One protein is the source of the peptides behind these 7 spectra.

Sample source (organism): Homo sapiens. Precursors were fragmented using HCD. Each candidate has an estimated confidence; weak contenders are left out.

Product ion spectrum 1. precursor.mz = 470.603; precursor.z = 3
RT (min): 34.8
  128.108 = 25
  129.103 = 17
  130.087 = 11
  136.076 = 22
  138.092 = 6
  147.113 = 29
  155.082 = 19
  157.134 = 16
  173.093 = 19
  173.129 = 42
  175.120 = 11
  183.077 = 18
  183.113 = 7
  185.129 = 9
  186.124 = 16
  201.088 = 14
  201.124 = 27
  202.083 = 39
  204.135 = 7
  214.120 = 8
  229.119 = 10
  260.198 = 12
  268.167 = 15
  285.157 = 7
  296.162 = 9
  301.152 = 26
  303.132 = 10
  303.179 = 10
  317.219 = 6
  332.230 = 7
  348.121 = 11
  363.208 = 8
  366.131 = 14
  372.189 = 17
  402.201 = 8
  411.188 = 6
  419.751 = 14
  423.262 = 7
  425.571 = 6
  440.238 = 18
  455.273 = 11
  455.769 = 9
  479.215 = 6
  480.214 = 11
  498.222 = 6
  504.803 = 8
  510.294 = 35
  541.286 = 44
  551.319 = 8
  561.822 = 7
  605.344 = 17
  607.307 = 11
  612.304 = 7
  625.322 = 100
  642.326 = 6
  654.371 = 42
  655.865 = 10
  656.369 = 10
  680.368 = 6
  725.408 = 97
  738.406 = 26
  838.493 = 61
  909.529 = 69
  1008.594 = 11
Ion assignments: 175.12 [y(1)], 303.18 [y(2)], 440.24 [y(3)], 541.29 [y(4)], 654.37 [y(5)], 725.41 [y(6)], 363.21 [y(6)^2+], 838.49 [y(7)], 419.75 [y(7)^2+], 909.53 [y(8)], 455.27 [y(8)^2+], 1008.59 [y(9)], 504.80 [y(9)^2+], 561.82 [y(10)^2+], 605.34 [y(11)^2+], 655.87 [y(12)^2+], 201.12 [b(2)], 402.20 [b(4)], 183.11 [b(2)-H2O], 173.13 [a(2)], 157.13 [int. AI-CO], 185.13 [int. AI], 186.12 [int. NV-CO], 202.08 [int. SN], 214.12 [int. NV], 285.16 [int. NVA], 301.15 [int. SNV], 303.13 [int. TSN], 372.19 [int. SNVA], 656.37 [y(12)^2+ isotope]
Possible identities:
1. VTSNVAIALTHQR [secure, 99%]

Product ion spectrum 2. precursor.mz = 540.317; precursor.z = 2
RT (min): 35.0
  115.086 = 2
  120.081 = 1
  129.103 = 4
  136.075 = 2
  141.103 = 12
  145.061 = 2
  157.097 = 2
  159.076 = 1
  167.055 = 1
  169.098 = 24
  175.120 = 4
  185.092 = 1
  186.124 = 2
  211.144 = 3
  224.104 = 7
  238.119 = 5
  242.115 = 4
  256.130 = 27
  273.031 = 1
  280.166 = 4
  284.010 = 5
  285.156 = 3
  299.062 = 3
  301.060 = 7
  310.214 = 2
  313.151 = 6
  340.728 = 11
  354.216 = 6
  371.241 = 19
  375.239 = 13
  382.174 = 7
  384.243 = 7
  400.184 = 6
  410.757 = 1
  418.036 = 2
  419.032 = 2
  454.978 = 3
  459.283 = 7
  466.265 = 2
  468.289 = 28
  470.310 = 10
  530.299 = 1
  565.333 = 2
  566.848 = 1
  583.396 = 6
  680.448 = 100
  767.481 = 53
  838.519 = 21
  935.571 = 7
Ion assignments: 175.12 [y(1)], 371.24 [y(3)], 470.31 [y(4)], 583.40 [y(5)], 680.45 [y(6)], 340.73 [y(6)^2+], 767.48 [y(7)], 384.24 [y(7)^2+], 838.52 [y(8)], 935.57 [y(9)], 468.29 [y(9)^2+], 145.06 [b(2)], 242.12 [b(3)], 313.15 [b(4)], 400.18 [b(5)], 354.22 [y(3)-NH3], 375.24 [y(7)-H2O^2+], 410.76 [y(8)-H2O^2+], 459.28 [y(9)-H2O^2+], 224.10 [b(3)-H2O], 382.17 [b(5)-H2O], 285.16 [a(4)], 141.10 [int. PA-CO], 157.10 [int. SP-CO], 159.08 [int. AS], 169.10 [int. PA], 185.09 [int. SP], 211.14 [int. PL], 238.12 [int. SPA-H2O], 256.13 [int. SPA], 310.21 [int. PLV], 466.27 [int. PASPL], 565.33 [int. PASPLV]
Possible identities:
1. GSPASPLVPVR [secure, 99%]

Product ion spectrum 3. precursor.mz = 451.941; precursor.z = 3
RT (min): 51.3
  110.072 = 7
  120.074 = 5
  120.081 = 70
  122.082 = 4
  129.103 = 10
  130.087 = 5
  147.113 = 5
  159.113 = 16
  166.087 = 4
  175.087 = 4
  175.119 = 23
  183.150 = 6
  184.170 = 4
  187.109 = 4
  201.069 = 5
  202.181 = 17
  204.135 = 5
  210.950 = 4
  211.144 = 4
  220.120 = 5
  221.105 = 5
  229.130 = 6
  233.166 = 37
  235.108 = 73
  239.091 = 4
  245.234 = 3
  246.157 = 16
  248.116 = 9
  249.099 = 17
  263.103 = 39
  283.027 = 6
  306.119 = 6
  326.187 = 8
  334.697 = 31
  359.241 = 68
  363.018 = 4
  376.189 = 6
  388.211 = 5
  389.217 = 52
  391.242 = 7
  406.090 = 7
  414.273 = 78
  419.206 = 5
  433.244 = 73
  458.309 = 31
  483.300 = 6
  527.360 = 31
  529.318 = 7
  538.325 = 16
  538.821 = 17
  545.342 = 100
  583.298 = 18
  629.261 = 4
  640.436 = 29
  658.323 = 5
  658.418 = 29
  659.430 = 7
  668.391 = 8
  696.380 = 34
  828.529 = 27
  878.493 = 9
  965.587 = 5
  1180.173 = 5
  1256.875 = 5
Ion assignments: 175.12 [y(1)], 246.16 [y(2)], 359.24 [y(3)], 458.31 [y(4)], 545.34 [y(5)], 658.42 [y(6)], 828.53 [y(8)], 965.59 [y(9)], 483.30 [y(9)^2+], 389.22 [b(3)], 583.30 [b(5)], 696.38 [b(6)], 229.13 [y(2)-NH3], 538.33 [y(10)-H2O^2+], 538.82 [y(10)-NH3^2+], 878.49 [b(8)-H2O], 233.17 [a(2)], 668.39 [a(6)], 159.11 [int. SV-CO], 187.11 [int. SV], 110.07 [immonium H], 120.08 [immonium F]
Possible identities:
1. FIQHGLLSVLAR [secure, 99%]

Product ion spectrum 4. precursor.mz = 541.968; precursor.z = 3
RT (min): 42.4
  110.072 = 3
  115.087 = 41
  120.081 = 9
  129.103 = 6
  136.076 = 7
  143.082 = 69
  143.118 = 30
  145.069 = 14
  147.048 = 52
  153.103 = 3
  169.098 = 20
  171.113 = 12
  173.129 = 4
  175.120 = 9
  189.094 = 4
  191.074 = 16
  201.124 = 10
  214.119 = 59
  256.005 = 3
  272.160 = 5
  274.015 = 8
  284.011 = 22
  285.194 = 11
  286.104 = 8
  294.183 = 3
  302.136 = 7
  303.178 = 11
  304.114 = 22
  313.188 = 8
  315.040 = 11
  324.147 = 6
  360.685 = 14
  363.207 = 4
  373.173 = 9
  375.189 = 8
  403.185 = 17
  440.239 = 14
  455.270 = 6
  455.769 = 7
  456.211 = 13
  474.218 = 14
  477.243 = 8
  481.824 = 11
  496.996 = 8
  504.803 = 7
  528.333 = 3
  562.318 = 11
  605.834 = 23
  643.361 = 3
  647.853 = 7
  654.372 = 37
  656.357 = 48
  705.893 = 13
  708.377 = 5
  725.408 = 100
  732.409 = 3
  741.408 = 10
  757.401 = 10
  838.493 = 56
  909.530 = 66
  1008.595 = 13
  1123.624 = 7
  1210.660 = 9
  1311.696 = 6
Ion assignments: 175.12 [y(1)], 303.18 [y(2)], 440.24 [y(3)], 654.37 [y(5)], 725.41 [y(6)], 363.21 [y(6)^2+], 838.49 [y(7)], 909.53 [y(8)], 455.27 [y(8)^2+], 1008.60 [y(9)], 504.80 [y(9)^2+], 1123.62 [y(10)], 562.32 [y(10)^2+], 1210.66 [y(11)], 605.83 [y(11)^2+], 1311.70 [y(12)], 656.36 [y(12)^2+], 705.89 [y(13)^2+], 741.41 [y(14)^2+], 143.08 [b(2)], 214.12 [b(3)], 313.19 [b(4)], 708.38 [y(6)-NH3], 732.41 [y(14)-H2O^2+], 115.09 [a(2)], 285.19 [a(4)], 143.12 [int. AV-CO], 171.11 [int. AV], 173.13 [int. VT-CO], 201.12 [int. VT], 272.16 [int. AVT], 286.10 [int. TSN[Deamidated]-H2O], 302.14 [int. SN[Deamidated]V], 304.11 [int. TSN[Deamidated]], 373.17 [int. SN[Deamidated]VA], 403.19 [int. VTSN[Deamidated]], 110.07 [immonium H], 455.77 [y(8)^2+ isotope]
Possible identities:
1. AAAVTSN[Deamidated]VAIALTHQR [secure, 99%]

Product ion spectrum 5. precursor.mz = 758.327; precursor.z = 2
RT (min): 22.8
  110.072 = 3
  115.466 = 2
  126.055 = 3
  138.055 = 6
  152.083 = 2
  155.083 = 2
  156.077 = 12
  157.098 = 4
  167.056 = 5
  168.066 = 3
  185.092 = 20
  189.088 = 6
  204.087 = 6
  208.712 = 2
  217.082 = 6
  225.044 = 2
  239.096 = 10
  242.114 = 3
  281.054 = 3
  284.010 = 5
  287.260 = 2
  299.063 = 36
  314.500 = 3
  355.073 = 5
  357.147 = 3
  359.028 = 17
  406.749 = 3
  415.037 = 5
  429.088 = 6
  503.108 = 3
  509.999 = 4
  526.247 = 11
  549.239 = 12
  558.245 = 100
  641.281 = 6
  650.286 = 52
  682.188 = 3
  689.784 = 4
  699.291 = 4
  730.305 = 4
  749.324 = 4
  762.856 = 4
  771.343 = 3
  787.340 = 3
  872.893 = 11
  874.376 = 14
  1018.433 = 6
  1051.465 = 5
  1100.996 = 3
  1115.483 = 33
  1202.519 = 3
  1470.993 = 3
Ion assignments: 156.08 [y(1)], 787.34 [y(7)], 874.38 [y(8)], 1018.43 [y(10)], 1115.48 [y(11)], 558.25 [y(11)^2+], 1202.52 [y(12)], 650.29 [y(13)^2+], 217.08 [b(2)], 526.25 [y(11)-CH4SO^2+], 549.24 [y(11)-H2O^2+], 641.28 [y(13)-H2O^2+], 189.09 [a(2)], 749.32 [precursor-H2O^2+], 155.08 [int. PG], 157.10 [int. PS-CO], 185.09 [int. PS], 242.11 [int. SPG], 110.07 [immonium H]
Possible identities:
1. SEPSPGSSGGIM[Oxidation]EQH [secure, 99%]

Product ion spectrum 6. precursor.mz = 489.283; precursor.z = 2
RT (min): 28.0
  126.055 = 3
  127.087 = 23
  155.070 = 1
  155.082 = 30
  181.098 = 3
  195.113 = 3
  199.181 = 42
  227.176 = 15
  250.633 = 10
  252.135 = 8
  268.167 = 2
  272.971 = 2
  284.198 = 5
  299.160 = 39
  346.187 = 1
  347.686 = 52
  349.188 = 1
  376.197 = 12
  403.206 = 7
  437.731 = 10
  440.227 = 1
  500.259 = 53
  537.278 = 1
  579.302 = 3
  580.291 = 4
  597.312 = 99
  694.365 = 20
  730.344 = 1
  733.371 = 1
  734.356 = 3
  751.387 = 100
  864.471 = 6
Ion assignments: 346.19 [y(4)], 403.21 [y(5)], 500.26 [y(6)], 250.63 [y(6)^2+], 597.31 [y(7)], 299.16 [y(7)^2+], 694.37 [y(8)], 347.69 [y(8)^2+], 751.39 [y(9)], 376.20 [y(9)^2+], 864.47 [y(10)], 227.18 [b(2)], 284.20 [b(3)], 580.29 [y(7)-NH3], 734.36 [y(9)-NH3], 199.18 [a(2)], 127.09 [int. GP-CO], 155.08 [int. GP], 195.11 [int. PP], 252.14 [int. GPP], 268.17 [int. LGP], 349.19 [int. GPPP]
Possible identities:
1. LLGPPPGGGGR [secure, 99%]

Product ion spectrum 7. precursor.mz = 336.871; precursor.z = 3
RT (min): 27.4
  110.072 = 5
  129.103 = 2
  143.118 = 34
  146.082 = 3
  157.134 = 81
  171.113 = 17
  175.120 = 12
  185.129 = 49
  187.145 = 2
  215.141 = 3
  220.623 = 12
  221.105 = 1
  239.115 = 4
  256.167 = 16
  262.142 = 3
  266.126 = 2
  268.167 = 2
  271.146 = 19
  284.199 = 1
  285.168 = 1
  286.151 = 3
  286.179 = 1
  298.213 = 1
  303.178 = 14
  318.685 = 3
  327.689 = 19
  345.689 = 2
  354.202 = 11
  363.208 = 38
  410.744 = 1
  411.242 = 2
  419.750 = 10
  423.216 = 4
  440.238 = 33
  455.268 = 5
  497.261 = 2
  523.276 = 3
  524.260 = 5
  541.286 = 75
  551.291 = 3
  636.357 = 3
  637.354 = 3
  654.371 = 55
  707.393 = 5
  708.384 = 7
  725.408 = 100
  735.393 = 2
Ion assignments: 175.12 [y(1)], 303.18 [y(2)], 440.24 [y(3)], 220.62 [y(3)^2+], 541.29 [y(4)], 271.15 [y(4)^2+], 654.37 [y(5)], 327.69 [y(5)^2+], 725.41 [y(6)], 363.21 [y(6)^2+], 419.75 [y(7)^2+], 455.27 [y(8)^2+], 171.11 [b(2)], 284.20 [b(3)], 285.17 [y(2)-H2O], 286.15 [y(2)-NH3], 423.22 [y(3)-NH3], 523.28 [y(4)-H2O], 524.26 [y(4)-NH3], 262.14 [y(4)-H2O^2+], 636.36 [y(5)-H2O], 318.69 [y(5)-H2O^2+], 707.39 [y(6)-H2O], 708.38 [y(6)-NH3], 354.20 [y(6)-H2O^2+], 410.74 [y(7)-H2O^2+], 143.12 [a(2)], 157.13 [int. AI-CO], 185.13 [int. AI], 187.15 [int. LT-CO], 215.14 [int. LT], 221.11 [int. TH-H2O], 239.12 [int. TH], 256.17 [int. AIA], 266.13 [int. HQ], 268.17 [int. ALT-H2O], 286.18 [int. ALT], 298.21 [int. IAL], 110.07 [immonium H]
Possible identities:
1. VAIALTHQR [secure, 99%]

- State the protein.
  Potassium/sodium hyperpolarization-activated cyclic nucleotide-gated channel 3 (HCN3, Q9P1Z3).

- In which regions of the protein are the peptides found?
  FIQHGLLSVLAR (467-478), SEPSPGSSGGIMEQH (559-573), AAAVTSNVAIALTHQR (613-628), VTSNVAIALTHQR (616-628), VAIALTHQR (620-628), GSPASPLVPVR (651-661), LLGPPPGGGGR (693-703).

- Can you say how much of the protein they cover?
  65/774 residues (8%).